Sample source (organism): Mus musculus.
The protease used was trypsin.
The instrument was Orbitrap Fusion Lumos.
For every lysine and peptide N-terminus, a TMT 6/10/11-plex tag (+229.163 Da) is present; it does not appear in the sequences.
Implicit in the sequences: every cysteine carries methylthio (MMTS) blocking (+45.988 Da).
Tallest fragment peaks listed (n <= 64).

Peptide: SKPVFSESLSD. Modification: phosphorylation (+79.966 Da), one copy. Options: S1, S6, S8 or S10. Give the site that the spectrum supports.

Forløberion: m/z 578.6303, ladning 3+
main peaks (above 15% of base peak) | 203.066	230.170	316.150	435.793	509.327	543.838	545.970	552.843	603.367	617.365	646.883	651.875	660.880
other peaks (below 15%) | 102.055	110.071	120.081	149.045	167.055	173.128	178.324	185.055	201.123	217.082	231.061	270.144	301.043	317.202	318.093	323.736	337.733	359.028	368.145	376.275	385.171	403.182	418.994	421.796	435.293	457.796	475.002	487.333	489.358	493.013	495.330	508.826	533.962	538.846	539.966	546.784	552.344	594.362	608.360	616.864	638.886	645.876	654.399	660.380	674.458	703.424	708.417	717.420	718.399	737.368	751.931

The peptide is SKPVFSESLS(ph)D, with the modification on S10. A fit to y2 at 301.043, b8²⁺ at 660.880 and b9²⁺ at 717.420 is obtained with S10 and not with S8. With the modification on S10 there is a fit to b6²⁺ at 552.843, b7²⁺ at 617.365 and b8²⁺ at 660.880; with it on S6 there is not. Supporting ion data: b6²⁺ at 552.843, b7²⁺ at 617.365 and b8²⁺ at 660.880. Fit: S10, not S1.

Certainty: 0.95
What each peak is: 102.055 [immonium E] | 120.081 [immonium F] | 173.128 [int. SL-CO] | 201.123 [int. SL] | 203.066 [y2-H3PO4] | 217.082 [int. SE] | 230.170 [intact tag] | 301.043 [y2] | 316.150 [y3-H3PO4] | 317.202 [b1] | 337.733 [b2²⁺] | 403.182 [y4-H3PO4] | 435.793 [b4²⁺] | 509.327 [b5²⁺] | 543.838 [b6-H2O²⁺] | 545.970 [p-H3PO4³⁺] | 552.843 [b6²⁺] | 608.360 [b7-H2O²⁺] | 617.365 [b7²⁺] | 651.875 [b8-H2O²⁺] | 660.880 [b8²⁺] | 674.458 [b2] | 708.417 [b9-H2O²⁺] | 717.420 [b9²⁺] | 751.931 [b10-H3PO4²⁺]